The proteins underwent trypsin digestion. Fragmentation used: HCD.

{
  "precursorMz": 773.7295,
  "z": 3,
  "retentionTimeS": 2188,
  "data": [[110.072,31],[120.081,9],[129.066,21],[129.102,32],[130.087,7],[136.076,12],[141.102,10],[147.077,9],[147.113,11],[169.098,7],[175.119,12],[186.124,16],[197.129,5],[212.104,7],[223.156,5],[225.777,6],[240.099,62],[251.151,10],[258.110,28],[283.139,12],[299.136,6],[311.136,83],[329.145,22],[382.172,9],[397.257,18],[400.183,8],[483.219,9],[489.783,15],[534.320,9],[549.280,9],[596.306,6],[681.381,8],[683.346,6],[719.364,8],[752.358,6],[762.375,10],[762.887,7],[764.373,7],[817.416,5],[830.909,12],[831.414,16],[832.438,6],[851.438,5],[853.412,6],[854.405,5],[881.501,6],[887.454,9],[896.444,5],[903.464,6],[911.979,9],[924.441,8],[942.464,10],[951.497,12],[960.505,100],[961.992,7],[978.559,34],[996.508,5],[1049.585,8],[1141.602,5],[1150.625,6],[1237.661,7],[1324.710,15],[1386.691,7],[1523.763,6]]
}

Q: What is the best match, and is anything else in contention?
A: EQAAPPSNSLSSTAPSIFHHLK
Assignment confidence: high, 99%

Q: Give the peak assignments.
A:
* 960.51 = y18++
* 311.14 = b3-H2O
* 240.10 = b2-H2O
* 978.56 = y8
* 129.10 = y1-H2O
* 110.07 = immonium H
* 258.11 = b2
* 329.15 = b3
* 397.26 = y3
* 1324.71 = y12
* 489.78 = y8++
* 951.50 = y18-H2O++
* 147.11 = y1
* 251.15 = internal HL
* 141.10 = internal AP-CO
* 911.98 = y17++
* 120.08 = immonium F
* 483.22 = internal PPSNS
* 382.17 = b4-H2O
* 534.32 = y4
* 400.18 = b4
* 719.36 = internal PSIFHH
* 1049.59 = y9
* 681.38 = y5
* 130.09 = y1-NH3
* 169.10 = internal AP
* 1237.66 = y11
* 596.31 = internal PPSNSL
* 299.14 = internal PSN
* 903.46 = y17-NH3++
* 881.50 = y7
* 1150.63 = y10
* 223.16 = internal HL-CO

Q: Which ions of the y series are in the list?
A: y1, y3, y4, y5, y7, y8, y9, y10, y11, y12, y17 and y18.

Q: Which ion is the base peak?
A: The annotation at m/z 960.505 is y18++, which stands for the last 18 residues (PPSNSLSSTAPSIFHHLK), charge 2+.

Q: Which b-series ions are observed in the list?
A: b2, b3 and b4.